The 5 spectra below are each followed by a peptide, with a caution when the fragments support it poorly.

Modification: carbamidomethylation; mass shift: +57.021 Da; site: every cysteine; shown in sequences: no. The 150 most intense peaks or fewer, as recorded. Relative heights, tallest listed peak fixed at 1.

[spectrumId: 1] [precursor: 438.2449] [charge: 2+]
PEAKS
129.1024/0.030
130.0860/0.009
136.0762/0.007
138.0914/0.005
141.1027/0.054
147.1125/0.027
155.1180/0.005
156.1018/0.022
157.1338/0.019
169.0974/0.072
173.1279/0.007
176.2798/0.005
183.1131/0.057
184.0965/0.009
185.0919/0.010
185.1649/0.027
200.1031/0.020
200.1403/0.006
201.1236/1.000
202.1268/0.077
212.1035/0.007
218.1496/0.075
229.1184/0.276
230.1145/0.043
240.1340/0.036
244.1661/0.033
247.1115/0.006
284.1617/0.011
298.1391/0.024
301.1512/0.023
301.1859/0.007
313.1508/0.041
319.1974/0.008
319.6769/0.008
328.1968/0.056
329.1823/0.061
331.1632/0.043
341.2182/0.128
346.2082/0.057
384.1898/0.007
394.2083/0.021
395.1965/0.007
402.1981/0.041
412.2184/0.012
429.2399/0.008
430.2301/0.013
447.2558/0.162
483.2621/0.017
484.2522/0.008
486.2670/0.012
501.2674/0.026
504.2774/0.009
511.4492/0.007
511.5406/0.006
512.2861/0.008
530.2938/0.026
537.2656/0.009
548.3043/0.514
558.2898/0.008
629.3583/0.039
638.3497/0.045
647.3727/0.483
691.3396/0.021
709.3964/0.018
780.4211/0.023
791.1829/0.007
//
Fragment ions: 129.1024 [y1-H2O] | 130.0860 [y1-NH3] | 147.1125 [y1] | 200.1031 [int(QA)] | 200.1403 [y2-H2O] | 201.1236 [a2] | 202.1268 [a2 isotope] | 212.1035 [int(TQ-H2O)] | 218.1496 [y2] | 229.1184 [b2] | 230.1145 [int(TQ)] | 301.1512 [int(TQA)] | 313.1508 [int(TTQ-H2O)] | 328.1968 [y3-H2O] | 329.1823 [y3-NH3] | 331.1632 [int(TTQ)] | 346.2082 [y3] | 402.1981 [int(TTQA)] | 430.2301 [y4-NH3] | 447.2558 [y4] | 530.2938 [y5-H2O] | 548.3043 [y5] | 629.3583 [y6-H2O] | 647.3727 [y6]
Candidate: DLVTTQAK 98%

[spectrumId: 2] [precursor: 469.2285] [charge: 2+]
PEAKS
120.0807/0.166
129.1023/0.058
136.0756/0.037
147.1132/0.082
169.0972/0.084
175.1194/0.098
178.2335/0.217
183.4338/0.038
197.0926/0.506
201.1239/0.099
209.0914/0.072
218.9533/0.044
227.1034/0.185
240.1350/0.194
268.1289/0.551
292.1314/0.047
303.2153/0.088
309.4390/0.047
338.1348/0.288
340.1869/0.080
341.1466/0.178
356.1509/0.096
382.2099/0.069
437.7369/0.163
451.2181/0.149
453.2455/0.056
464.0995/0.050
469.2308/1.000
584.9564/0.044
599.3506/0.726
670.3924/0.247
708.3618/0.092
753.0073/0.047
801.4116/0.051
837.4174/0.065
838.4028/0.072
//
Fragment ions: -
Candidate: unknown

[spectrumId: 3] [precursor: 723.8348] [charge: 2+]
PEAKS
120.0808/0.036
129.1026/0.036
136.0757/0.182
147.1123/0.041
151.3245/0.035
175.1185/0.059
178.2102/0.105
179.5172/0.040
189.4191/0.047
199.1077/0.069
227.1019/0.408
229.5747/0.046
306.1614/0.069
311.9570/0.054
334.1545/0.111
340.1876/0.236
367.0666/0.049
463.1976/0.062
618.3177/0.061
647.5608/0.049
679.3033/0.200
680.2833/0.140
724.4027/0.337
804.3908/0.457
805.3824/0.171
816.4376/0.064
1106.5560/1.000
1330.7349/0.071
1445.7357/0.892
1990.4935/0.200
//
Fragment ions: -
Candidate: not identified

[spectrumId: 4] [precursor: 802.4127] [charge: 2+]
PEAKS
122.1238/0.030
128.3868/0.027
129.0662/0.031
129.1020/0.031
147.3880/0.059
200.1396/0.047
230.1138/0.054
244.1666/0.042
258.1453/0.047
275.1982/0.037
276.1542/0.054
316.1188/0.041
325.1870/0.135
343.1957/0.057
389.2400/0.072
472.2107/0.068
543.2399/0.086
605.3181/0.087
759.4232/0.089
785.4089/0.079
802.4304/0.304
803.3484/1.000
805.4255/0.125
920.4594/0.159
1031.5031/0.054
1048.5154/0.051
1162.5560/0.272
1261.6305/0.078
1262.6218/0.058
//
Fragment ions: -
Candidate: no peptide assigned

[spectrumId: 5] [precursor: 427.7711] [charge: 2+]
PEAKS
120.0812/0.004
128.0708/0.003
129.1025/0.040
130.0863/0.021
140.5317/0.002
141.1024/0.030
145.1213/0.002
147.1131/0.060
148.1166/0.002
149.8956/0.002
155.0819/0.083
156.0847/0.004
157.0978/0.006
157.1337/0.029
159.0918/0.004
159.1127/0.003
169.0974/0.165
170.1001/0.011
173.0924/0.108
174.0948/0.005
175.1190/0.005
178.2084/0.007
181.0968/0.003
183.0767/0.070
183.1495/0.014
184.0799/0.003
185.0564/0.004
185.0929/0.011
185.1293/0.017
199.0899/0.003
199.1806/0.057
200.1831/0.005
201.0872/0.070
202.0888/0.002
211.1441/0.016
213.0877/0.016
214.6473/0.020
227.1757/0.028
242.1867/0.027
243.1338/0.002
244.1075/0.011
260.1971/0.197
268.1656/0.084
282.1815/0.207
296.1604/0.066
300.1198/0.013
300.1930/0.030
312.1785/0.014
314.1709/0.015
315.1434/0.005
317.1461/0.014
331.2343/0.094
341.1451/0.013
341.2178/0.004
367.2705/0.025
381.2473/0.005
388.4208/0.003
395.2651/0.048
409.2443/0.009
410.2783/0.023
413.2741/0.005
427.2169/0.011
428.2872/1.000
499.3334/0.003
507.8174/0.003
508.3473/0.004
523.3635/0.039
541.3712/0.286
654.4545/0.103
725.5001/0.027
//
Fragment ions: 129.1025 [y1-H2O] | 130.0863 [y1-NH3] | 141.1024 [int(PA-CO)] | 147.1131 [y1] | 148.1166 [y1 isotope] | 157.1337 [int(AI-CO)] | 169.0974 [int(PA)] | 170.1001 [int(PA) isotope] | 173.0924 [a2] | 174.0948 [a2 isotope] | 183.0767 [b2-H2O] | 183.1495 [int(LP-CO)] | 184.0799 [b2-H2O isotope] | 185.1293 [int(AI)] | 199.1806 [int(IL-CO)] | 200.1831 [int(IL-CO) isotope] | 201.0872 [b2] | 202.0888 [b2 isotope] | 211.1441 [int(LP)] | 214.6473 [y4 2+] | 227.1757 [int(IL)] | 242.1867 [y2-H2O] | 260.1971 [y2] | 282.1815 [int(LPA)] | 296.1604 [b3-H2O] | 314.1709 [b3] | 331.2343 [y3] | 395.2651 [int(AILP)] | 409.2443 [b4-H2O] | 410.2783 [y4-H2O] | 541.3712 [y5] | 654.4545 [y6]
Candidate: EAILPALK 98%

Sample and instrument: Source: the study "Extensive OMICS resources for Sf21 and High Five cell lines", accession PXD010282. Organisms in this study: Spodoptera frugiperda and Trichoplusia ni. enzyme=trypsin. Note that fragments of known charge are reported as if singly charged.